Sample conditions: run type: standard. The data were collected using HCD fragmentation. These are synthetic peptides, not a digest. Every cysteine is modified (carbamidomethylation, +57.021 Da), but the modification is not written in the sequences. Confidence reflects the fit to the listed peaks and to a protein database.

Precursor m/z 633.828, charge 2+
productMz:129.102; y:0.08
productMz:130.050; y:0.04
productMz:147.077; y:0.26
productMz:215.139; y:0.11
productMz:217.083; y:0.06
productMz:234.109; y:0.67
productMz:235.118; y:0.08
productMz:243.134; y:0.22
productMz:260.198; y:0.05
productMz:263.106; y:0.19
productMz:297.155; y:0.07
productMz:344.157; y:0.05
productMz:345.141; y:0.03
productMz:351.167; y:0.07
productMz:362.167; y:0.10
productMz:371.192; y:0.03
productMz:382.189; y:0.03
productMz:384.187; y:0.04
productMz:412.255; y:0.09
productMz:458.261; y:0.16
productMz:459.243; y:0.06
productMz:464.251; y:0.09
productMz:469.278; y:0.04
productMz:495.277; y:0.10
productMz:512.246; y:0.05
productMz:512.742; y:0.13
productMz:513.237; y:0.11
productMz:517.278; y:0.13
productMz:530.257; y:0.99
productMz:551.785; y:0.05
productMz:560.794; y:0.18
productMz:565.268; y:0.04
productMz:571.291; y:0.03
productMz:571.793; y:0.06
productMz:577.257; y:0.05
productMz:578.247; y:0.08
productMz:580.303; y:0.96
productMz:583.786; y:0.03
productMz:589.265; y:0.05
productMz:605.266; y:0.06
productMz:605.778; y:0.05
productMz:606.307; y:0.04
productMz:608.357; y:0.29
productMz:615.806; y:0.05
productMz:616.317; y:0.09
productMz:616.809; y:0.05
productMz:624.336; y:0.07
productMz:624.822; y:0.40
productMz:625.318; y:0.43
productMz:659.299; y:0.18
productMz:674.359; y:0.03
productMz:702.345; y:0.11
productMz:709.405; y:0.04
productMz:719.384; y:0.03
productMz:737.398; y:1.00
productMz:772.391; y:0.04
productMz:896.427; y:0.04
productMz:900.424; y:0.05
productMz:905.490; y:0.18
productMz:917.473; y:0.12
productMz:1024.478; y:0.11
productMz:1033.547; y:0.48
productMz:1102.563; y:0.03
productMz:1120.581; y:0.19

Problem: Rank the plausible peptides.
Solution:
- PHFLLEPAQSQ, secure

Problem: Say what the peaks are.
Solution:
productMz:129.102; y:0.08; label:unknown
productMz:130.050; y:0.04; label:y1-NH3
productMz:147.077; y:0.26; label:y1
productMz:215.139; y:0.11; label:int. LE-CO
productMz:217.083; y:0.06; label:y2-NH3
productMz:234.109; y:0.67; label:y2
productMz:235.118; y:0.08; label:b2
productMz:243.134; y:0.22; label:int. LE
productMz:260.198; y:0.05; label:unknown
productMz:263.106; y:0.19; label:unknown
productMz:297.155; y:0.07; label:int. PAQ
productMz:344.157; y:0.05; label:y3-H2O
productMz:345.141; y:0.03; label:y3-NH3
productMz:351.167; y:0.07; label:unknown
productMz:362.167; y:0.10; label:y3
productMz:371.192; y:0.03; label:unknown
productMz:382.189; y:0.03; label:b3
productMz:384.187; y:0.04; label:int. PAQS
productMz:412.255; y:0.09; label:unknown
productMz:458.261; y:0.16; label:unknown
productMz:459.243; y:0.06; label:unknown
productMz:464.251; y:0.09; label:unknown
productMz:469.278; y:0.04; label:unknown
productMz:495.277; y:0.10; label:b4
productMz:512.246; y:0.05; label:y5-H2O
productMz:512.742; y:0.13; label:unknown
productMz:513.237; y:0.11; label:unknown
productMz:517.278; y:0.13; label:b9 2+
productMz:530.257; y:0.99; label:y5
productMz:551.785; y:0.05; label:b10-H2O 2+
productMz:560.794; y:0.18; label:b10 2+
productMz:565.268; y:0.04; label:unknown
productMz:571.291; y:0.03; label:unknown
productMz:571.793; y:0.06; label:unknown
productMz:577.257; y:0.05; label:unknown
productMz:578.247; y:0.08; label:unknown
productMz:580.303; y:0.96; label:unknown
productMz:583.786; y:0.03; label:unknown
productMz:589.265; y:0.05; label:unknown
productMz:605.266; y:0.06; label:unknown
productMz:605.778; y:0.05; label:unknown
productMz:606.307; y:0.04; label:unknown
productMz:608.357; y:0.29; label:b5
productMz:615.806; y:0.05; label:unknown
productMz:616.317; y:0.09; label:unknown
productMz:616.809; y:0.05; label:unknown
productMz:624.336; y:0.07; label:unknown
productMz:624.822; y:0.40; label:precursor-H2O 2+
productMz:625.318; y:0.43; label:precursor-NH3 2+
productMz:659.299; y:0.18; label:y6
productMz:674.359; y:0.03; label:unknown
productMz:702.345; y:0.11; label:unknown
productMz:709.405; y:0.04; label:a6
productMz:719.384; y:0.03; label:b6-H2O
productMz:737.398; y:1.00; label:b6
productMz:772.391; y:0.04; label:y7
productMz:896.427; y:0.04; label:unknown
productMz:900.424; y:0.05; label:unknown
productMz:905.490; y:0.18; label:b8
productMz:917.473; y:0.12; label:unknown
productMz:1024.478; y:0.11; label:unknown
productMz:1033.547; y:0.48; label:b9
productMz:1102.563; y:0.03; label:b10-H2O
productMz:1120.581; y:0.19; label:b10

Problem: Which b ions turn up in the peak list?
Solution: b2, b3, b4, b5, b6, b8, b9 and b10.

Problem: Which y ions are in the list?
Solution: y1, y2, y3, y5, y6 and y7.

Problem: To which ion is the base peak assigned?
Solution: m/z 737.398, ion b6, the first 6 residues (PHFLLE), charge 1+.